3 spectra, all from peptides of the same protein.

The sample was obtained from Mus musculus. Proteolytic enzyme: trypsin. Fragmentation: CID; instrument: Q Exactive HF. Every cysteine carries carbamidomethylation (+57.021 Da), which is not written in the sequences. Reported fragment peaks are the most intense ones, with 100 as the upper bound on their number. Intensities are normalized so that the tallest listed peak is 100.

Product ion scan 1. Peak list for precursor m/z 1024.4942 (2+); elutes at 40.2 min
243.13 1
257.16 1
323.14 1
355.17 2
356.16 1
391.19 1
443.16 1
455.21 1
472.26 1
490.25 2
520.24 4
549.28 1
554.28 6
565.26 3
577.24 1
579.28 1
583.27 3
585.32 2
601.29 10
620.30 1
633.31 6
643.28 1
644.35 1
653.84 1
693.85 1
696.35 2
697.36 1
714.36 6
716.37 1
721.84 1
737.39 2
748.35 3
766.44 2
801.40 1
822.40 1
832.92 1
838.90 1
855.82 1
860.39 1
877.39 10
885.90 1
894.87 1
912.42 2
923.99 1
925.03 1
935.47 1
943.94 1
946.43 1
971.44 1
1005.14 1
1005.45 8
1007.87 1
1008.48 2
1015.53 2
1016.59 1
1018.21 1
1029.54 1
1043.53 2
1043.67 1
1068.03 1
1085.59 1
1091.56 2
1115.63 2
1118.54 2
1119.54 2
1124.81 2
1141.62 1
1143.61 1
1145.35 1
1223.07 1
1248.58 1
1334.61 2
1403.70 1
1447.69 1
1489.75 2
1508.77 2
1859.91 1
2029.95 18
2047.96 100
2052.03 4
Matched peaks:
b2+ 243.13
y3+ 391.19
b4-H2O+ 455.21
y4+ 520.24
b5-H2O+ 583.27
b5+ 601.29
y5+ 633.31
b6-H2O+ 696.35
b6+ 714.36
y6+ 748.35
b7+ 801.40
y14++ 838.90
y7+ 877.39
b8-H2O+ 912.42
y8+ 1005.45
a9+ 1015.53
b9+ 1043.53
y9+ 1118.54
y9+ iso1 1119.54
y11+ 1334.61
y12+ 1447.69
precursor+ 2047.96
Ranked matches:
1) ELETQISELQEDLESER [0.99]

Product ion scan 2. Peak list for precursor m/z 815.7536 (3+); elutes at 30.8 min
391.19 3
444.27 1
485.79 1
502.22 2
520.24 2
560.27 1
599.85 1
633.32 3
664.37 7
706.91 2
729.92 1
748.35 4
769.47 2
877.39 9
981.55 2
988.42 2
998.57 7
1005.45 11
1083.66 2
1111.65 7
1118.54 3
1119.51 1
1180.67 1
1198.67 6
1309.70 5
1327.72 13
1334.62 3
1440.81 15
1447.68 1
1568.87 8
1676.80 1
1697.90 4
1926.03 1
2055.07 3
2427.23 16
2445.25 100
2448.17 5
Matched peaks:
y3+ 391.19
y4-H2O+ 502.22
y4+ 520.24
b10++ 599.85
y5+ 633.32
b11++ 664.37
y6+ 748.35
b6+ 769.47
y7+ 877.39
b8-NH3+ 981.55
y8-NH3+ 988.42
b8+ 998.57
y8+ 1005.45
a9+ 1083.66
b9+ 1111.65
y9+ 1118.54
b10-H2O+ 1180.67
b10+ 1198.67
b11-H2O+ 1309.70
b11+ 1327.72
y11+ 1334.62
b12+ 1440.81
y12+ 1447.68
b13+ 1568.87
y14+ 1676.80
b14+ 1697.90
b16+ 1926.03
b17+ 2055.07
precursor+ 2445.25
Ranked matches:
1) KIRELETQISELQEDLESER [0.99]

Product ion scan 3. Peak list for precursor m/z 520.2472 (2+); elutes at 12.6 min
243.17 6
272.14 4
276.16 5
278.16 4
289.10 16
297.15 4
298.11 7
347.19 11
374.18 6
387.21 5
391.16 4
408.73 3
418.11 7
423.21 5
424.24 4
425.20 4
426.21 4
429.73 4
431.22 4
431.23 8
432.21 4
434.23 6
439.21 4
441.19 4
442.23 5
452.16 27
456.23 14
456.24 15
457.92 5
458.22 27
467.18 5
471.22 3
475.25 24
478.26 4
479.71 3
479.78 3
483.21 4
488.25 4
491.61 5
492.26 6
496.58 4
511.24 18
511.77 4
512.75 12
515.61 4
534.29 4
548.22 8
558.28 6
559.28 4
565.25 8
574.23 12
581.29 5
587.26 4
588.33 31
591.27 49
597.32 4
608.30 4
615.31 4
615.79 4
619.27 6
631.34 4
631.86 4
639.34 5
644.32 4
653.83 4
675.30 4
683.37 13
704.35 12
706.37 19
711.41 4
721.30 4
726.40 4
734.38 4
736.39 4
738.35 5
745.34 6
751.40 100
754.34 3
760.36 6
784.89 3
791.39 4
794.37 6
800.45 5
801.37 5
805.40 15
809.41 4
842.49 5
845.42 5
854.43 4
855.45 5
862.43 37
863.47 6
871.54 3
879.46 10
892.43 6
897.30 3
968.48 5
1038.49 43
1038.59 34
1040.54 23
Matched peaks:
y2+ 276.16
b2+ 289.10
y3+ 347.19
y7-H2O++ 431.23
internal LQAE 442.23
b3+ 452.16
y4-NH3+ 458.22
y4+ 475.25
precursor-H2O++ 511.24
b4-NH3+ 548.22
b4+ 565.25
y5+ 588.33
b5-H2O+ 675.30
y6-NH3+ 734.38
y6+ 751.40
y7-NH3+ 862.43
y7+ 879.46
Ranked matches:
1) CQYLQAEK [0.99]

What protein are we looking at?
Myosin-9 (Myh9, Q8VDD5).